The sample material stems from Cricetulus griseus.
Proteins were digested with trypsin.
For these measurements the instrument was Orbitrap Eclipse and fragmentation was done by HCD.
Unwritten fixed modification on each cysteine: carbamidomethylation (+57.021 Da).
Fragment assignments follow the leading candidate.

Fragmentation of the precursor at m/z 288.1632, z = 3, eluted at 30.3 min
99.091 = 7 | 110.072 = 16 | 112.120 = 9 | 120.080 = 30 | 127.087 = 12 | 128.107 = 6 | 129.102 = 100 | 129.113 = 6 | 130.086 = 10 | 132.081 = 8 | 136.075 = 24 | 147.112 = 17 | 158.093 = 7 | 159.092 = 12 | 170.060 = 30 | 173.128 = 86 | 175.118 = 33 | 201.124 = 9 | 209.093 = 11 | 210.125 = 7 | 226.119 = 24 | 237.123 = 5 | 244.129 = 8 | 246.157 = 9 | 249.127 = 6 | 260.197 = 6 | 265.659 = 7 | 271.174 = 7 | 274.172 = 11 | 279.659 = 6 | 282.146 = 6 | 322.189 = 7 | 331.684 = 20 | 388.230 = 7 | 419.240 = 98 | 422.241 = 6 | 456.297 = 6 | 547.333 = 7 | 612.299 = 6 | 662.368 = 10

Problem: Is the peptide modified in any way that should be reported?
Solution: Modifications to report: none.

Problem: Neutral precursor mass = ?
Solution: Using (m/z − 1.00728) × 3, the mass is 861.468 Da.

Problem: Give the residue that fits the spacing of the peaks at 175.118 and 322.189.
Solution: They sit 147.071 apart, and that matches phenylalanine (F) (residue mass 147.068).

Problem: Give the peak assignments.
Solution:
175.118	y1
322.189	y2
419.240	y3
210.125	y3^2
547.333	y4
274.172	y4^2
662.368	y5
331.684	y5^2
388.230	y6^2
201.124	b2
158.093	y1-NH3
265.659	y4-NH3^2
173.128	a2
244.129	internal-DK
120.080	imm. F
129.113	imm. R

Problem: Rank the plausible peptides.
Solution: SIDKPFR
Reliability: 0.99
Other candidates: none in contention

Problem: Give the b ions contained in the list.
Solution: b2.

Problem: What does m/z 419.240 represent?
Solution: Assignment for m/z 419.240: y3, i.e. the last 3 residues (PFR), charge 1+.